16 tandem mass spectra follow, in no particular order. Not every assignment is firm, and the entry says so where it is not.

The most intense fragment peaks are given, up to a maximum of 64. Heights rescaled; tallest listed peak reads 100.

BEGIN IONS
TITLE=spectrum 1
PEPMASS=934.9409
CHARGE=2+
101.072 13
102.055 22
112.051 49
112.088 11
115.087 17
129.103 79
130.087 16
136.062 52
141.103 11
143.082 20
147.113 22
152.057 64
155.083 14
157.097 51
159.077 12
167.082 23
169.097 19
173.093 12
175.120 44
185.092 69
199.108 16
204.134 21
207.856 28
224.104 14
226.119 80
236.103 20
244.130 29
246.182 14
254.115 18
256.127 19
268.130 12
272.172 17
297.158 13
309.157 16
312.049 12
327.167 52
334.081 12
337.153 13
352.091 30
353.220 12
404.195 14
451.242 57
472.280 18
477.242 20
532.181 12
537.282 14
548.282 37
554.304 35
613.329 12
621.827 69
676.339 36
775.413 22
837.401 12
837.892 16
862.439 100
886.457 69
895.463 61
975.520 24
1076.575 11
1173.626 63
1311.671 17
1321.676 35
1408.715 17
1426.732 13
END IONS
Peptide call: AATTPSS[Phospho]PTISVQASTNR
Confidence: 90%
Runners-up: AATT[Phospho]PSSPTISVQASTNR, probability 5%
Too few site-determining ions to place the modification firmly.
Mass error: -0.2 ppm | Cleavages seen: 11 of 17 | Taxon: Neurospora crassa | Peptide ends: one end was not made by the enzyme
Fragment assignments (first sequence): 101.07 is imm. Q, 112.09 is imm. R-NH3, 115.09 is a2, 143.08 is b2, 175.12 is y1, 226.12 is b3-H2O, 244.13 is b3, 327.17 is b4-H2O, 334.08 is internal-PSS[Phospho]-H2O, 352.09 is internal-PSS[Phospho], 477.24 is y4, 548.28 is y5, 621.83 is y12-H3PO4^2, 676.34 is y6, 775.41 is y7, 862.44 is y8, 975.52 is y9, 1076.58 is y10, 1173.63 is y11, 1426.73 is y14-H3PO4

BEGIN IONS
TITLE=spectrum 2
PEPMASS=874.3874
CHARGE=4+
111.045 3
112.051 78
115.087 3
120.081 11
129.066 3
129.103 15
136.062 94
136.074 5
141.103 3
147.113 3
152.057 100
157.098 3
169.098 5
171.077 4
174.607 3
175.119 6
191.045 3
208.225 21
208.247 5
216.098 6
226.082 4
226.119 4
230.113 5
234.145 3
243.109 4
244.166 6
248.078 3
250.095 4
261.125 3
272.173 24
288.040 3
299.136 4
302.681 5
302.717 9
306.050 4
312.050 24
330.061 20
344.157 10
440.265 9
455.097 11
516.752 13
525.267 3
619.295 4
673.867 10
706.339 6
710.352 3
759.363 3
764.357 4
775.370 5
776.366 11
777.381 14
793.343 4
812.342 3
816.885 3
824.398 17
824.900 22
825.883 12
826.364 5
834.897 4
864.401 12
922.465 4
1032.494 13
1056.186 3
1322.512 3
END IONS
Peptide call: GANTPS[Phospho]QN[Deamidated]GAAADSASVAKDPSGPQTPASASASNEAK via the M+1 peak
Confidence: 65%
Runners-up: GANTPS[Phospho]QNGAAADSASVAKDPSGPQ[Deamidated]TPASASASNEAK via the M+1 peak, probability 5%; GANTPSQNGAAADSASVAKDPSGPQT[Phospho]PASASASNEAK via the M+2 peak, probability 5%
Fragment assignments (first sequence): 129.07 is b2, 129.10 is y1-H2O, 147.11 is y1, 226.08 is b3-NH3, 243.11 is b3, 344.16 is b4, 516.75 is y11^2, 706.34 is y7, 759.36 is y8-H2O, 777.38 is y8, 864.40 is y9, 1032.49 is y11

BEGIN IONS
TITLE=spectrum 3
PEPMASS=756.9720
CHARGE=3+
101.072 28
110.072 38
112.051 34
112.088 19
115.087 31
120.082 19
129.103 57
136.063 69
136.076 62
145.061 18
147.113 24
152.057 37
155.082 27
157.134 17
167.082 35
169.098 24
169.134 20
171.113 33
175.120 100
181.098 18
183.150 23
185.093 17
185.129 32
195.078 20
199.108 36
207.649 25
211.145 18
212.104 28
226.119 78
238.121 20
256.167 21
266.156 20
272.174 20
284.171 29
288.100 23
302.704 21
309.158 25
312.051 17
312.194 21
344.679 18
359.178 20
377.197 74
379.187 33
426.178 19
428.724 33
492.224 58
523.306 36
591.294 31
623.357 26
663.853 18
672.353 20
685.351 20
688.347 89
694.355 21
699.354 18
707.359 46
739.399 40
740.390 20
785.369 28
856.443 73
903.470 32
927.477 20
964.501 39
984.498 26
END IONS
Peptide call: GSSSNM[Oxidation]YQGGGGSGAVS[Phospho]PVDMAR via the M+1 peak
Confidence: 85%
Cleavages seen: 6 of 22 | Taxon: Neurospora crassa
Fragment assignments: 101.07 is imm. Q, 112.09 is imm. R-NH3, 136.08 is imm. Y, 145.06 is b2, 175.12 is y1, 344.68 is y6^2, 377.20 is y3, 379.19 is y7-H3PO4^2, 428.72 is y8-H3PO4^2, 492.22 is y4, 591.29 is y5, 688.35 is y6, 856.44 is y8-H3PO4, 927.48 is y9-H3PO4, 984.50 is y10-H3PO4

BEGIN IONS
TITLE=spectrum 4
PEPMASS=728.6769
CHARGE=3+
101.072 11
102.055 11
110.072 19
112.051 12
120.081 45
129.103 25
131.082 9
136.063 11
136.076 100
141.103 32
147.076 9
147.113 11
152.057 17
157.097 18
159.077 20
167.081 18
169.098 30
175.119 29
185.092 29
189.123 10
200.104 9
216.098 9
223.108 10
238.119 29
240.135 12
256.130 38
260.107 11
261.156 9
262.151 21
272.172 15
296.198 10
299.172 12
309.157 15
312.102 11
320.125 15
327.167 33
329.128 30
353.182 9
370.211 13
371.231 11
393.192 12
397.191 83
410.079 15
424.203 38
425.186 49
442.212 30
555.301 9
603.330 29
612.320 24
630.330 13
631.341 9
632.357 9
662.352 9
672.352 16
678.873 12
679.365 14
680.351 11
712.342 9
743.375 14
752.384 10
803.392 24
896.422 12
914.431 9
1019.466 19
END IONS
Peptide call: APSAAPSPAASS[Phospho]TSLRDQFNK via the M+1 peak
Confidence: 15%
Runners-up: APSAAPSPAAS[Phospho]STSLRDQFNK via the M+1 peak, probability 15%; APSAAPSPAASSTS[Phospho]LRDQFNK via the M+1 peak, probability 10%; APSAAPSPAASST[Phospho]SLRDQFNK via the M+1 peak, probability 10%
Too few site-determining ions to place the modification firmly.
Fragment assignments (first sequence): 101.07 is imm. Q, 120.08 is imm. F, 129.10 is y1-H2O, 131.08 is y2^2, 141.10 is a2, 147.11 is y1, 169.10 is b2, 238.12 is b3-H2O, 240.14 is internal-AAP, 256.13 is b3, 261.16 is y2, 299.17 is a4, 309.16 is b4-H2O, 327.17 is b4, 353.18 is internal-APSP, 752.38 is y14-H3PO4^2

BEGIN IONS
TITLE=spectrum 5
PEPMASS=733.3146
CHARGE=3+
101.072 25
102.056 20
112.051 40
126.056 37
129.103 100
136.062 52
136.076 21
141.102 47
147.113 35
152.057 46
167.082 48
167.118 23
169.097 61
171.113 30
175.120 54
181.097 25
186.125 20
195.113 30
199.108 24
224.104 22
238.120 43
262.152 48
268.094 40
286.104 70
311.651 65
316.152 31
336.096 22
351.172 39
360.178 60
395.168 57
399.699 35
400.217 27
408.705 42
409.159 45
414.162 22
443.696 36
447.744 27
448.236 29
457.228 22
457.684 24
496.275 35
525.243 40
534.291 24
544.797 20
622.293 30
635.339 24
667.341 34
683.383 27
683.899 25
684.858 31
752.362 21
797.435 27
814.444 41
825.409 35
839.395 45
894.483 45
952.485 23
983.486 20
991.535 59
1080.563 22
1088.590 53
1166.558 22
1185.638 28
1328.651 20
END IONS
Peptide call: APS[Phospho]PTPSSKS[Phospho]NGTGTYLESR via the M+1 peak
Confidence: 30%
Runners-up: APS[Phospho]PT[Phospho]PSSKSNGTGTYLESR via the M+1 peak, probability 20%; APS[Phospho]PTPS[Phospho]SKSNGTGTYLESR via the M+1 peak, probability 10%; APS[Phospho]PTPSS[Phospho]KSNGTGTYLESR via the M+1 peak, probability 10%
Too few site-determining ions to place the modification firmly.
Fragment assignments (first sequence): 102.06 is imm. E, 136.08 is imm. Y, 141.10 is a2, 169.10 is b2, 175.12 is y1, 238.12 is b3-H3PO4, 262.15 is y2, 336.10 is b3, 667.34 is y5, 825.41 is y7, 983.49 is y9, 1166.56 is y11-H3PO4

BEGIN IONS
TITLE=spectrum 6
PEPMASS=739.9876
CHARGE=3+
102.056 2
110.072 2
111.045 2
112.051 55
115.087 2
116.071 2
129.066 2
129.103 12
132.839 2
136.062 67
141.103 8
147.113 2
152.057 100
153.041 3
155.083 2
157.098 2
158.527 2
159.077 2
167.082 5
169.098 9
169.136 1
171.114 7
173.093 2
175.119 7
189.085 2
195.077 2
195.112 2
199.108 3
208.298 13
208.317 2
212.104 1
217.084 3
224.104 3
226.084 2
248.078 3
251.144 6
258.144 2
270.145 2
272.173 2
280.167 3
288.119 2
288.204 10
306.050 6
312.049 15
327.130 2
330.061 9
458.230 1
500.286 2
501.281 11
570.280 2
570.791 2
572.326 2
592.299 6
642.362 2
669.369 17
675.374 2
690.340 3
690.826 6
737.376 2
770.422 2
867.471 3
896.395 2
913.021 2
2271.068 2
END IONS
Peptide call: TSS[Phospho]PLS[Phospho]KTDSDAPTPAPAASR via the M+1 peak
Confidence: 25%
Runners-up: TSS[Phospho]PLSKTDS[Phospho]DAPTPAPAASR via the M+1 peak, probability 25%; TSS[Phospho]PLSKT[Phospho]DSDAPTPAPAASR via the M+1 peak, probability 20%
Too few site-determining ions to place the modification firmly.
Fragment assignments (first sequence): 175.12 is y1, 189.09 is b2, 251.14 is y5^2, 501.28 is y5, 570.79 is y12^2, 572.33 is y6, 669.37 is y7, 770.42 is y8, 867.47 is y9

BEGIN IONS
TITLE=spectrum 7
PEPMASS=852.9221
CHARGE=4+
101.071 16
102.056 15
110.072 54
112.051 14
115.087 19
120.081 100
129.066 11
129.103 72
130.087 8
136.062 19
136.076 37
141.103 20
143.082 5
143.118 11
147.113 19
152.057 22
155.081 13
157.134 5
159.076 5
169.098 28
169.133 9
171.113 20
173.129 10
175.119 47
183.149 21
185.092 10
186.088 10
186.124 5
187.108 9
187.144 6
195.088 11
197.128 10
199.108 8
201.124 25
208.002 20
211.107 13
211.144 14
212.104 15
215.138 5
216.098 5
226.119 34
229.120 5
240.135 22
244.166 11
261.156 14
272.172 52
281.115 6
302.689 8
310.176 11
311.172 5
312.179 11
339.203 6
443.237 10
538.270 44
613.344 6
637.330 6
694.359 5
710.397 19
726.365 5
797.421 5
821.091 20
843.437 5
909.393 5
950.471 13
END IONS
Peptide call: KKASTTSQLS[Phospho]VDLEDEHGIPQIGQQVPMYK via the M+1 peak
Confidence: 15%
Runners-up: KKAS[Phospho]TTSQLSVDLEDEHGIPQIGQQVPMYK via the M+1 peak, probability 15%; KKASTTS[Phospho]QLSVDLEDEHGIPQIGQQVPMYK via the M+1 peak, probability 10%; KKAST[Phospho]TSQLSVDLEDEHGIPQIGQQVPMYK via the M+1 peak, probability 5%
Too few site-determining ions to place the modification firmly.
Fragment assignments (first sequence): 101.07 is imm. Q, 102.06 is imm. E, 110.07 is imm. H, 129.10 is b2^2, 130.09 is y1-NH3, 136.08 is imm. Y, 147.11 is y1, 310.18 is y2, 339.20 is internal-IPQ, 538.27 is y4, 637.33 is y5, 950.47 is y8

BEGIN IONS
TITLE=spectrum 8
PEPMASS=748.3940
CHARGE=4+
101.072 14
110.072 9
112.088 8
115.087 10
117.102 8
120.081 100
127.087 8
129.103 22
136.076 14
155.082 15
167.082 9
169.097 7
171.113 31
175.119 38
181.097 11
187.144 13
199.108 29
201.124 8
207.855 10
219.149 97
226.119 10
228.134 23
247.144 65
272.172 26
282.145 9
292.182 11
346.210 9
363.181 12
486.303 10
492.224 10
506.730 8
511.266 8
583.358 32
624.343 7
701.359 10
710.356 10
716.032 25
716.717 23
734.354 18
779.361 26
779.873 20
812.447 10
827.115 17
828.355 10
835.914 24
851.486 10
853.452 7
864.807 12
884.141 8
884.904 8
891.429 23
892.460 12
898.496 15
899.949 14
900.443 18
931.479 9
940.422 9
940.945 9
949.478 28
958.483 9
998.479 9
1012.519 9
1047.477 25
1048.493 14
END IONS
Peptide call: T[Phospho]PTISLTRPTETSRPVTATSQTPPLTR via the M+1 peak
Confidence: 10%
Runners-up: TPTISLTRPTETSRPVTATSQT[Phospho]PPLTR via the M+1 peak, probability 10%; TPT[Phospho]ISLTRPTETSRPVTATSQTPPLTR via the M+1 peak, probability 10%; TPTIS[Phospho]LTRPTETSRPVTATSQTPPLTR via the M+1 peak, probability 5%
Too few site-determining ions to place the modification firmly.
Fragment assignments (first sequence): 101.07 is imm. Q, 112.09 is imm. R-NH3, 175.12 is y1, 181.10 is b2-H3PO4, 282.15 is b3-H3PO4, 292.18 is y5^2, 486.30 is y4, 583.36 is y5

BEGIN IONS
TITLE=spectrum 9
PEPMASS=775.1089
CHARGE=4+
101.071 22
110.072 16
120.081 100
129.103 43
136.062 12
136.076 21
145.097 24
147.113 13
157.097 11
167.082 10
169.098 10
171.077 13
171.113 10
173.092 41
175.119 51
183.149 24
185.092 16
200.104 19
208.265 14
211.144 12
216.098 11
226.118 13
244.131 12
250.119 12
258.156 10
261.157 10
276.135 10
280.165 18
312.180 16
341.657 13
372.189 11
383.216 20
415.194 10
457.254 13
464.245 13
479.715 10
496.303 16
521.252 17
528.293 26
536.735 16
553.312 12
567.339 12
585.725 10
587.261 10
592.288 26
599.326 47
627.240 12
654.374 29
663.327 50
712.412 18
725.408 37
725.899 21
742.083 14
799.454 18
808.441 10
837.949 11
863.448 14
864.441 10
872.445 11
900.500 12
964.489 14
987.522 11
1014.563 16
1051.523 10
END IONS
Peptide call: TAAQFSVS[Phospho]PSTFQSPISSSSFM[Oxidation]ASALAHR via the M+1 peak
Confidence: 35%
Runners-up: TAAQFSVSPSTFQS[Phospho]PISSSSFM[Oxidation]ASALAHR via the M+1 peak, probability 25%; TAAQFS[Phospho]VSPSTFQSPISSSSFM[Oxidation]ASALAHR via the M+1 peak, probability 10%
Too few site-determining ions to place the modification firmly.
Fragment assignments (first sequence): 101.07 is imm. Q, 110.07 is imm. H, 120.08 is imm. F, 145.10 is a2, 173.09 is b2, 175.12 is y1, 226.12 is b3-H2O, 244.13 is b3, 312.18 is y2, 372.19 is b4, 383.22 is y3, 496.30 is y4, 567.34 is y5, 654.37 is y6, 725.41 is y7, 808.44 is y8-CH4SO, 872.45 is y8

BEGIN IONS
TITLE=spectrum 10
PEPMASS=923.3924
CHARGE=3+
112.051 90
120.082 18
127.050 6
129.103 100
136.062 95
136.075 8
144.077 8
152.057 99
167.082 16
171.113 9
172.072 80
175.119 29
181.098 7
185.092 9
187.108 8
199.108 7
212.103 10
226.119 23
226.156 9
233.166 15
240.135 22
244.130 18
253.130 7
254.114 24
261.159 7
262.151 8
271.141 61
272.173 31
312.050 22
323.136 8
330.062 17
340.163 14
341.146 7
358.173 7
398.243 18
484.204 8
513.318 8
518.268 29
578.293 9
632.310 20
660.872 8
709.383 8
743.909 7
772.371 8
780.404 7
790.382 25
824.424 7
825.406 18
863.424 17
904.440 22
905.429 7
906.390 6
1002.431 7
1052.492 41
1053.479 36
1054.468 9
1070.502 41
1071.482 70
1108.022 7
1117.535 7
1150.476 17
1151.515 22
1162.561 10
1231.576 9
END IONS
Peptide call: NGVSPTT[Phospho]GANYTEKVPS[Phospho]NGTNGAQSR via the M+1 peak
Confidence: 25%
Runners-up: NGVSPTTGANYT[Phospho]EKVPS[Phospho]NGTNGAQSR via the M+1 peak, probability 20%; NGVSPT[Phospho]TGANYTEKVPS[Phospho]NGTNGAQSR via the M+1 peak, probability 20%; NGVSPTTGANY[Phospho]TEKVPS[Phospho]NGTNGAQSR via the M+1 peak, probability 15%
Too few site-determining ions to place the modification firmly.
Taxon: Neurospora crassa
Fragment assignments (first sequence): 136.08 is imm. Y, 144.08 is a2, 172.07 is b2, 175.12 is y1, 226.12 is internal-GVS-H2O, 244.13 is internal-GVS, 253.13 is b3-H2O, 254.11 is b3-NH3, 262.15 is y2, 271.14 is b3, 340.16 is b4-H2O, 341.15 is b4-NH3, 358.17 is b4, 518.27 is y5, 632.31 is y6, 772.37 is y8-H2O, 790.38 is y8, 1070.50 is y11-H3PO4, 1150.48 is y11-H2O

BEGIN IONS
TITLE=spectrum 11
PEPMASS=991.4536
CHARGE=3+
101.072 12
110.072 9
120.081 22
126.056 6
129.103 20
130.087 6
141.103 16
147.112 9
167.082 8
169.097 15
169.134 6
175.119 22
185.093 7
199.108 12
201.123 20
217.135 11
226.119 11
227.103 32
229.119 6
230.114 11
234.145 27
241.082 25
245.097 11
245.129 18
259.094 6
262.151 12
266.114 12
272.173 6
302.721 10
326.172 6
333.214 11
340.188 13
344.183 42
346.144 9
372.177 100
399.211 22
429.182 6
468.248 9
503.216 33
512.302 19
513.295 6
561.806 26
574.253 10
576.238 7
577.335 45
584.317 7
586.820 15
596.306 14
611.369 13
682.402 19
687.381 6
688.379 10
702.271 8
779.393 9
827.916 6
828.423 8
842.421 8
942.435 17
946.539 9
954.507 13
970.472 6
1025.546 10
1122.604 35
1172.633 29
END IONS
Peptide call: LDNSSDDESDIEAGDSSLPAGSQAVIHSR
Confidence: 90%
Mass error: +3.7 ppm | Cleavages seen: 10 of 28 | Taxon: Neurospora crassa | Peptide ends: one end was not made by the enzyme
Fragment assignments: 101.07 is imm. Q, 110.07 is imm. H, 175.12 is y1, 201.12 is a2, 226.12 is internal-PAG, 229.12 is b2, 245.13 is y2-NH3, 262.15 is y2, 399.21 is y3, 512.30 is y4, 561.81 is y11^2, 611.37 is y5, 682.40 is y6, 954.51 is y9, 1025.55 is y10, 1122.60 is y11

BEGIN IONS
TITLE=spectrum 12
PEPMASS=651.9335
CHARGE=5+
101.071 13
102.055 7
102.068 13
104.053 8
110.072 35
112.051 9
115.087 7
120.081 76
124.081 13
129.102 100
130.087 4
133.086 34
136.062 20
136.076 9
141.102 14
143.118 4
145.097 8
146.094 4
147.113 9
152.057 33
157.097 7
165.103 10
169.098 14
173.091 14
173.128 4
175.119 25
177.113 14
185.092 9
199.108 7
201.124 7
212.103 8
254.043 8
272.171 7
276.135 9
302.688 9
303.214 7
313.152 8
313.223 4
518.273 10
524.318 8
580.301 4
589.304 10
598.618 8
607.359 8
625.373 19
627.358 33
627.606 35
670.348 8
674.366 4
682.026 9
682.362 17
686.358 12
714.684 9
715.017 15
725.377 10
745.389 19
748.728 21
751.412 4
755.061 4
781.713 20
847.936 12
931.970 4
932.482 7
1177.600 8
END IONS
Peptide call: KLAPNTPPSLFQPAPSHIT[Phospho]PPHTPTEDRK via the M+1 peak
Confidence: 70%
Runners-up: KLAPNTPPSLFQPAPS[Phospho]HITPPHTPTEDRK via the M+1 peak, probability 20%
Too few site-determining ions to place the modification firmly.
Taxon: Neurospora crassa
Fragment assignments (first sequence): 101.07 is imm. Q, 102.06 is imm. E, 110.07 is imm. H, 120.08 is imm. F, 129.10 is y1-H2O, 130.09 is y1-NH3, 147.11 is y1, 303.21 is y2, 313.15 is internal-PNT, 313.22 is b3, 524.32 is b5, 580.30 is y10-H2O^2, 589.30 is y10^2, 607.36 is b6-H2O, 625.37 is b6, 745.39 is y6, 847.94 is y15-H3PO4^2, 931.97 is y17-H3PO4^2, 1177.60 is y10

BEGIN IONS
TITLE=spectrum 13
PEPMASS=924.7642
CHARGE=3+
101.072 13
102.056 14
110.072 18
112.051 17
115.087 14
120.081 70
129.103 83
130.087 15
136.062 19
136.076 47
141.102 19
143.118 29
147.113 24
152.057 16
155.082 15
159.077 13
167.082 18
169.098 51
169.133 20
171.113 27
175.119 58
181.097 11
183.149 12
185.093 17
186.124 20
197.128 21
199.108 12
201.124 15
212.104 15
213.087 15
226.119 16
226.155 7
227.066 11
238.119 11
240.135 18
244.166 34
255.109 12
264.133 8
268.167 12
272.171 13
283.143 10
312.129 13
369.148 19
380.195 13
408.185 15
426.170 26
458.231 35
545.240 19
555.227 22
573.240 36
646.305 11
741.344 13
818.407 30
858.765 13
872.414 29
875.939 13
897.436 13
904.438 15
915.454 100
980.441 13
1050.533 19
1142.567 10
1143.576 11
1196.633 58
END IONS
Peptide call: GGAS[Phospho]GGGFPAMGQFSGKPALPPGTTSAER via the M+2 peak
Confidence: 65%
Runners-up: GGASGGGFPAMGQFS[Phospho]GKPALPPGTTSAER via the M+2 peak, probability 25%
Too few site-determining ions to place the modification firmly.
Taxon: Neurospora crassa
Fragment assignments (first sequence): 101.07 is imm. Q, 102.06 is imm. E, 120.08 is imm. F, 175.12 is y1, 255.11 is b4-H3PO4, 312.13 is b5-H3PO4, 369.15 is b6-H3PO4, 426.17 is b7-H3PO4, 458.23 is y9^2, 573.24 is b8-H3PO4, 818.41 is y8, 897.44 is y9-H2O, 915.45 is y9, 1050.53 is y21^2, 1143.58 is y23-H2O^2, 1196.63 is y12

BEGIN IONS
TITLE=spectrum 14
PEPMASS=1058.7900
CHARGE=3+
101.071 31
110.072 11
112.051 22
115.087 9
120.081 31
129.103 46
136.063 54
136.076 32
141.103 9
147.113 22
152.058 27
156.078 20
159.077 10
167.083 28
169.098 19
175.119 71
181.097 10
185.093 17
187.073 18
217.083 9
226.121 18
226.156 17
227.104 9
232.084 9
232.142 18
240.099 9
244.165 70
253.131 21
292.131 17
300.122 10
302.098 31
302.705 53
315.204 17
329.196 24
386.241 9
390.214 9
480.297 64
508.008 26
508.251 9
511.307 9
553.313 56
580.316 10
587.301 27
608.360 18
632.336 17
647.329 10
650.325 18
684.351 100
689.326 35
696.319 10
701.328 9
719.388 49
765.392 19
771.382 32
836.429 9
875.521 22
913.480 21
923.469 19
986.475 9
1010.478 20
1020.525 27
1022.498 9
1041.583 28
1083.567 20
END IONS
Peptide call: none found

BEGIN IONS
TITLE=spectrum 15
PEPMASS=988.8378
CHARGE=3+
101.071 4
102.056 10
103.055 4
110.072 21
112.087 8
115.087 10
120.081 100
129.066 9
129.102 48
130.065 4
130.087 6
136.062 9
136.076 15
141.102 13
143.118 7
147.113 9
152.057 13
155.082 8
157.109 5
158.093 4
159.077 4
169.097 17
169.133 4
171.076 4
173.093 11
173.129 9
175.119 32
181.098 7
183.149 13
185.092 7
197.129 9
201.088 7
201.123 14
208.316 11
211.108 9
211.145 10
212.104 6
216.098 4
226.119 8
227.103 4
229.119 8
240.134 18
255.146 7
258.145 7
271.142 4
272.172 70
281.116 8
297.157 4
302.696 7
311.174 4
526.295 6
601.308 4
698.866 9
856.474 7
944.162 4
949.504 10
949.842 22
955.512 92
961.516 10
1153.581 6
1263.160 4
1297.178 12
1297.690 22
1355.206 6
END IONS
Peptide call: REIETLIQSLVGESRPVSVSTGANS[Phospho]PR via the M+2 peak
Confidence: 40%
Runners-up: REIETLIQSLVGESRPVSVS[Phospho]TGANSPR via the M+2 peak, probability 10%; REIETLIQSLVGESRPVSVST[Phospho]GANSPR via the M+2 peak, probability 5%; REIETLIQSLVGESRPVS[Phospho]VSTGANSPR via the M+2 peak, probability 5%
Too few site-determining ions to place the modification firmly.
Fragment assignments (first sequence): 101.07 is imm. Q, 102.06 is imm. E, 112.09 is imm. R-NH3, 157.11 is y1-H2O, 158.09 is y1-NH3, 175.12 is y1, 255.15 is y2-NH3, 272.17 is y2, 698.87 is y14-H3PO4^2, 856.47 is b15^2, 955.51 is prec-H3PO4^3, 1153.58 is y12-H3PO4, 1297.18 is b25-H3PO4^2, 1297.69 is b25-H3PO4^2 13C

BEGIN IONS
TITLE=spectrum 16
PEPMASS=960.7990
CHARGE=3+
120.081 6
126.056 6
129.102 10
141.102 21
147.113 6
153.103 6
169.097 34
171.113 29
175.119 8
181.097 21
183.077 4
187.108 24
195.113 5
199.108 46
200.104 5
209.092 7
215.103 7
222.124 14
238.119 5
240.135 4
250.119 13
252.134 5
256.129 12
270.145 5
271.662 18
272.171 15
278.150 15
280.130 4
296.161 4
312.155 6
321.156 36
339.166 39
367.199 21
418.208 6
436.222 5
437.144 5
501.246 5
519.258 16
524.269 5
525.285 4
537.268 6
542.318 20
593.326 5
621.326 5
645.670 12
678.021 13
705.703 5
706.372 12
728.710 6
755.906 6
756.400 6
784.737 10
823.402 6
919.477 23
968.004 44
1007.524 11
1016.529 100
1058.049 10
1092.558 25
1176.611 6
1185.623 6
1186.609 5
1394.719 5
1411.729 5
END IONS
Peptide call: DVPTPAST[Phospho]PPPTEVPETLVQSDNRPR
Confidence: 70%
Runners-up: DVPT[Phospho]PASTPPPTEVPETLVQSDNRPR, probability 15%
Too few site-determining ions to place the modification firmly.
Taxon: Neurospora crassa
Fragment assignments (first sequence): 175.12 is y1, 187.11 is a2, 215.10 is b2, 238.12 is internal-PAS-H2O, 252.13 is internal-TPA-H2O, 256.13 is internal-PAS, 270.15 is internal-TPA, 271.66 is y4^2, 272.17 is y2, 278.15 is internal-PTP-H2O, 296.16 is internal-PTP, 312.16 is b3, 367.20 is internal-PTPA, 437.14 is internal-PAST[Phospho], 524.27 is internal-PPTEV, 525.29 is y4-NH3, 542.32 is y4, 593.33 is y10^2, 621.33 is internal-PPPTEV, 706.37 is y12^2, 755.91 is y13^2, 919.48 is y16^2, 968.00 is y17^2, 1007.52 is y18-H2O^2, 1016.53 is y18^2, 1058.05 is y19-H3PO4^2, 1185.62 is y10, 1394.72 is y12-NH3, 1411.73 is y12

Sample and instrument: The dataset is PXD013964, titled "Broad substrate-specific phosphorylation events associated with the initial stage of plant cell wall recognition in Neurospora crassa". Taxon: Neurospora crassa. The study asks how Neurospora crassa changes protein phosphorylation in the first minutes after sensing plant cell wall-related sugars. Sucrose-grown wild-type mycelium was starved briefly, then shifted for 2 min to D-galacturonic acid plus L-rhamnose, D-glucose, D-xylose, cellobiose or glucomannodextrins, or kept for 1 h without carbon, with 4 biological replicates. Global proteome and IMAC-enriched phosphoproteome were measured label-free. The digest was prepared with trypsin. Instrument = Q Exactive.